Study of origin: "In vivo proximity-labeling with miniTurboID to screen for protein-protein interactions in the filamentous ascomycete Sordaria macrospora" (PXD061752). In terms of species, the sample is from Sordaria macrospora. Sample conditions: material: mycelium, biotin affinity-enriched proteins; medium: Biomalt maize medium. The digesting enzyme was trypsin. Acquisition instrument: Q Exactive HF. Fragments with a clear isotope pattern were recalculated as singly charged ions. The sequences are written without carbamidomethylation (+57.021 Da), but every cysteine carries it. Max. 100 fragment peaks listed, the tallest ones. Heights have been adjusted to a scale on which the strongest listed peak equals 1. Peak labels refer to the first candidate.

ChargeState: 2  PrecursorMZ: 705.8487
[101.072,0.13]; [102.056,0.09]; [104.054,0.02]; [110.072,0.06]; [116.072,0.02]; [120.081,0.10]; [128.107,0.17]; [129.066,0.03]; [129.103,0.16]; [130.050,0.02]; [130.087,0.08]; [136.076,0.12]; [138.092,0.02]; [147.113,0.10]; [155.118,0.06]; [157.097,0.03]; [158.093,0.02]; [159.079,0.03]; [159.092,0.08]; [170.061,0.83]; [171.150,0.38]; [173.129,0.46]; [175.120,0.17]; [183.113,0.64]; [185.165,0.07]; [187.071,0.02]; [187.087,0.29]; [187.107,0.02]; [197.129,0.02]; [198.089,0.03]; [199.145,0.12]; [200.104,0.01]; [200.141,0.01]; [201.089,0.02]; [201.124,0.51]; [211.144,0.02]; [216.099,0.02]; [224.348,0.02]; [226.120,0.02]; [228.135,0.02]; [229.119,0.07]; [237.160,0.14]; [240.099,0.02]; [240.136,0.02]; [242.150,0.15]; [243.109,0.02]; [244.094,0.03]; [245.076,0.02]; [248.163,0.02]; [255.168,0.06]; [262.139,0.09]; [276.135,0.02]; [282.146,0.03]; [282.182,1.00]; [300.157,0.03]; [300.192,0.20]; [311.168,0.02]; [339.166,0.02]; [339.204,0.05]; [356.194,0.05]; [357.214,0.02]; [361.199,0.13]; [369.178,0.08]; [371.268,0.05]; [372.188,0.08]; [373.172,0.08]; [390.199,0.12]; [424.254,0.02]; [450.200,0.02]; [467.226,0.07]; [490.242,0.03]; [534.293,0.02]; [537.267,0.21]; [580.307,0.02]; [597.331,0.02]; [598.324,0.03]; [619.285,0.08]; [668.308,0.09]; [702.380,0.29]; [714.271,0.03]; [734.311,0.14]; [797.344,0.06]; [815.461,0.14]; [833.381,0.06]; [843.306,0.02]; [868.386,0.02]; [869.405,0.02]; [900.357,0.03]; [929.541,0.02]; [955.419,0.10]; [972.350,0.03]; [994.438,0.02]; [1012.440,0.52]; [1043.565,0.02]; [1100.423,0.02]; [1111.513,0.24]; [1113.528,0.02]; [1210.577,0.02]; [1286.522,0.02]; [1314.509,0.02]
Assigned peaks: 101.07 (immonium Q); 102.06 (immonium E); 104.05 (immonium M); 120.08 (immonium F); 129.10 (y1-H2O); 130.09 (y1-NH3); 147.11 (y1); 157.10 (internal VG); 171.15 (internal VV-CO); 173.13 (a2); 183.11 (b2-H2O); 198.09 (internal GSA-H2O); 199.15 (internal VV); 201.09 (internal AE); 201.12 (b2); 216.10 (internal GSA); 244.09 (internal QD); 262.14 (y2); 276.14 (internal FQ); 282.18 (b3-H2O); 300.19 (b3); 357.21 (internal TVVG); 372.19 (y3-H2O); 373.17 (y3-NH3); 390.20 (y3); 537.27 (y4); 668.31 (y5); 797.34 (y6); 868.39 (y7); 955.42 (y8); 994.44 (y9-H2O); 1012.44 (y9); 1111.51 (y10); 1210.58 (y11)
Ranked matches:
1. VTVVGSAEMFQDK (secure, 99%)
Elemental formula: C61H99N15O21S
Precursor mass error: -2.3 ppm
From protein: Dolichyl-diphosphooligosaccharide--protein glycosyltransferase subunit WBP1 (SMACR_01348, A0A8S8ZQY6)
Protein positions: 243-255
Species: Sordaria macrospora
Stretches of unproven order: V1-T2